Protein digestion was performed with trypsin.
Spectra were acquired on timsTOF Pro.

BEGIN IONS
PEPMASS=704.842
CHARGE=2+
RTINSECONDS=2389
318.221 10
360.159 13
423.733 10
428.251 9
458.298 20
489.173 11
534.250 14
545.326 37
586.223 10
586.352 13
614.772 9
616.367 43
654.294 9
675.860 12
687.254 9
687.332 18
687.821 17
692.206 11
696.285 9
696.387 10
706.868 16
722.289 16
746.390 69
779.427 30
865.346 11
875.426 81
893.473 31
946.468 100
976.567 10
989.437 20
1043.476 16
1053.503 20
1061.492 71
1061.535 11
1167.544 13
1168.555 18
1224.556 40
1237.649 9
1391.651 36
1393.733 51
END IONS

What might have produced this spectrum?
- ALYDAEC(cam)QPTIK (99%)

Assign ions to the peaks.
458.298: y4, 489.173: int AEC(cam)Q, 534.250: b5, 586.352: y5, 746.390: y6, 875.426: y7, 946.468: y8, 1043.476: y9-H2O, 1061.492: y9, 1224.556: y10
Probably co-isolated: LENC(cam)NYAVELGK (2+, m/z 705.35): 545.326: y5, 616.367: y6, 779.427: y7, 865.346: b7, 893.473: y8, 1053.503: y9, 1167.544: y10